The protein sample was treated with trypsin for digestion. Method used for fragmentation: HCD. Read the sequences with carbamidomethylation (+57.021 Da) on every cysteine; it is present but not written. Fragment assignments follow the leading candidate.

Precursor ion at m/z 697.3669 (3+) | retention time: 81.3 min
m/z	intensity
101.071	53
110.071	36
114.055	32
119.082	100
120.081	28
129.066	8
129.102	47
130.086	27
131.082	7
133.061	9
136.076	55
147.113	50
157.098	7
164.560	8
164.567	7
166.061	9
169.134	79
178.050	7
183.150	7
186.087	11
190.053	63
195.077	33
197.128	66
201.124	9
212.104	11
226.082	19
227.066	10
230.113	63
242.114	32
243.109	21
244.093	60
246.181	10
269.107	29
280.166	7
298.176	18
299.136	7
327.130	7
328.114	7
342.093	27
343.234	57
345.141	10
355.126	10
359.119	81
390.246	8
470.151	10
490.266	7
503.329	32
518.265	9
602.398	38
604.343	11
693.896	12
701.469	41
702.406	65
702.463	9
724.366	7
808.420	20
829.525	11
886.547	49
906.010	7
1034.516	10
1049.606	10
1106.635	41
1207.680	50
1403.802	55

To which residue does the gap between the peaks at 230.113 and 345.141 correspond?
The separation is 115.028, consistent with aspartate (D) at residue mass 115.027.

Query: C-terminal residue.
Lysine, K.

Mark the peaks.
y1 147.113
y3 390.246
y4 503.329
y5 602.398
y6 701.469
y7 829.525
y8 886.547
y9 1049.606
y10 1106.635
y11 1207.680
y11²⁺ 604.343
y13 1403.802
y13²⁺ 702.406
b2 230.113
b3 345.141
y1-H2O 129.102
y1-NH3 130.086
y13-NH3²⁺ 693.896
b2-H2O 212.104
b3-H2O 327.130
b3-NH3 328.114
internal-PVT-H2O 280.166
internal-PVT 298.176
internal-DQD 359.119
internal-PVTGY 518.265
imm Q 101.071
imm Y 136.076

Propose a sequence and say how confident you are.
TQDQDVPVTGYGQVVLRSK (0.99)

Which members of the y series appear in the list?
y1, y3, y4, y5, y6, y7, y8, y9, y10, y11 and y13.

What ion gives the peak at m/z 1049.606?
m/z 1049.606 corresponds to y9, i.e. the last 9 residues (YGQVVLRSK), charge 1+.

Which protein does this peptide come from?
Sickle tail protein (Skt, A2AQ25), residues 1340 to 1358; number of other genes with the same peptide: 1.

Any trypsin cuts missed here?
1: after R17.